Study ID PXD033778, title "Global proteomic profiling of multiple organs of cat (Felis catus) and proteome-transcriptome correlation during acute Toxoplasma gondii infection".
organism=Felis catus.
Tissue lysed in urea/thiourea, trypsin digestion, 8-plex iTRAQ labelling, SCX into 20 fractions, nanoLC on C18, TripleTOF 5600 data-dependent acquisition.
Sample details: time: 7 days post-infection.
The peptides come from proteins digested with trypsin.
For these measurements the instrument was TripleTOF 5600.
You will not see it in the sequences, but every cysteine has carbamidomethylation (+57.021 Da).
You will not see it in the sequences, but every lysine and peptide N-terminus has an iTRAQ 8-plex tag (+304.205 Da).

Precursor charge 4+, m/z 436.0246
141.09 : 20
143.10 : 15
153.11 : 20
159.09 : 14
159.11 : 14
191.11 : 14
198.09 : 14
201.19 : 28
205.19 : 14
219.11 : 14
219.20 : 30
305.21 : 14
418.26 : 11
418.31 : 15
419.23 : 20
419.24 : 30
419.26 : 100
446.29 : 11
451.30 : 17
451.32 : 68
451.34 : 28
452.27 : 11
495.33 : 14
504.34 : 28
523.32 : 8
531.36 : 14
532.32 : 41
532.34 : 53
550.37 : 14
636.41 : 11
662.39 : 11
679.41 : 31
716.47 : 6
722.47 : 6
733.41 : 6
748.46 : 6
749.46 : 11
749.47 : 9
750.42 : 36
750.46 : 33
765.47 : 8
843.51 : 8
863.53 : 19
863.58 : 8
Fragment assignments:
| m/z | ion |
|---|---|
| 219.11 | internal FA |
| 419.26 | b1 |
| 451.32 | y1 |
| 504.34 | a2 |
| 532.34 | b2 |
| 662.39 | b3-NH3 |
| 679.41 | b3 |
| 733.41 | b4-NH3 |
| 748.46 | y4-NH3 |
| 750.46 | b4 |
| 765.47 | y4 |
| 863.53 | b5 |
Best candidate: NIFAILQSVK (confident, 99%)
Modified residues: only the fixed ones
Formula: C67[13C]14H137N19[15N]2O20
Mass error: -3.8 ppm
Explained intensity: 42%
Bond coverage: 7 of 9
Species: Felis catus
Stretches of unproven order: Q7-V9